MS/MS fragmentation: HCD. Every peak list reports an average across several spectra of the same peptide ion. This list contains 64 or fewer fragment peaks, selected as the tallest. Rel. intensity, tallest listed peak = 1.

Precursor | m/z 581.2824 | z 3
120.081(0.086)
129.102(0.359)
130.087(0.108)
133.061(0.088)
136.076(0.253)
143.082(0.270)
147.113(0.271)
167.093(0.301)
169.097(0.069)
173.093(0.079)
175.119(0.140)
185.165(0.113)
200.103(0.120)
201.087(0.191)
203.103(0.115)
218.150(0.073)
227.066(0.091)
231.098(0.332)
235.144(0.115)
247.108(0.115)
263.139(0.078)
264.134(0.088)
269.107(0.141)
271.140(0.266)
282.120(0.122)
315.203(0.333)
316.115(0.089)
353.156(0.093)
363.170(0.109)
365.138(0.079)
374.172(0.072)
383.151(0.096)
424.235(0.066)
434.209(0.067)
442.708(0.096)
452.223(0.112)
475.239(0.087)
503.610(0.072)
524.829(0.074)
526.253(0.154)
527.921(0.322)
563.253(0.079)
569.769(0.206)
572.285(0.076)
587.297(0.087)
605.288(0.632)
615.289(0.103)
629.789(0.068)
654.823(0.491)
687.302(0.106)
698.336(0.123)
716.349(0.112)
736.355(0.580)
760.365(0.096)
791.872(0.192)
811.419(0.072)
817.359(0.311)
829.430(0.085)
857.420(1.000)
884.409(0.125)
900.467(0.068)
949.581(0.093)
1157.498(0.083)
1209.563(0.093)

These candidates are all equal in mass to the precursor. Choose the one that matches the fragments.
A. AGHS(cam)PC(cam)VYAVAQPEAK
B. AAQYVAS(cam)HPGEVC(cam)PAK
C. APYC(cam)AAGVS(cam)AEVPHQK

B, that is, AAQYVAS(cam)HPGEVC(cam)PAK.

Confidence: firm
Marked peaks: 129.102 y1-H2O | 130.087 y1-NH3 | 136.076 imm Y | 143.082 b2 | 147.113 y1 | 169.097 internal-PA | 200.103 internal-AQ | 218.150 y2 | 235.144 internal-YV-CO | 263.139 internal-YV | 271.140 b3 | 282.120 internal-S(cam)H | 315.203 y3 | 353.156 internal-AS(cam)H | 363.170 internal-AQY | 452.223 internal-VAS(cam)H | 475.239 y4 | 569.769 y10++ | 605.288 y11++ | 654.823 y12++ | 736.355 y13++ | 760.365 y7 | 791.872 y14-NH3++ | 857.420 y8 | 1209.563 y11